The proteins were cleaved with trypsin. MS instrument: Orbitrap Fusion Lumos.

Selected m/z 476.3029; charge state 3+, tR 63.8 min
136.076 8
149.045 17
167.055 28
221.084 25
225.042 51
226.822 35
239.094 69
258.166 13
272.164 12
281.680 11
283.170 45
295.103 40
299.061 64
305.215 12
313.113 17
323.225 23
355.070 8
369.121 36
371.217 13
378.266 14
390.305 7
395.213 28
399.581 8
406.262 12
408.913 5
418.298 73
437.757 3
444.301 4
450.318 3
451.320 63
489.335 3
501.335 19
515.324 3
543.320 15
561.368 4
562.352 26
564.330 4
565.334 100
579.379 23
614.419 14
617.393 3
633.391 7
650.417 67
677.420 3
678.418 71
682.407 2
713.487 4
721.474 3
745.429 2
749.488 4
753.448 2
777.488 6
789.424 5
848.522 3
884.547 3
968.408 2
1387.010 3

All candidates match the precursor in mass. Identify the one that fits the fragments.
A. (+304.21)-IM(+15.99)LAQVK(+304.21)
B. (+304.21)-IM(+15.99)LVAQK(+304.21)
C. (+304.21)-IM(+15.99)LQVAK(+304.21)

The answer is B. b and y ion matches: 5 for A, 9 for B and 5 for C.

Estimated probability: 99%
Peak labels:
y1: 451.32
y2: 579.38
y3: 650.42
y4: 749.49
b1: 418.30
b2: 565.33
b3: 678.42
b4: 777.49
b5: 848.52
y2-H2O: 561.37
y2-NH3: 562.35
y2-NH3++: 281.68
y3-NH3: 633.39
b2-CH4SO: 501.34
b3-CH4SO: 614.42
b4-CH4SO: 713.49
a1: 390.31
cleaved tag: 305.22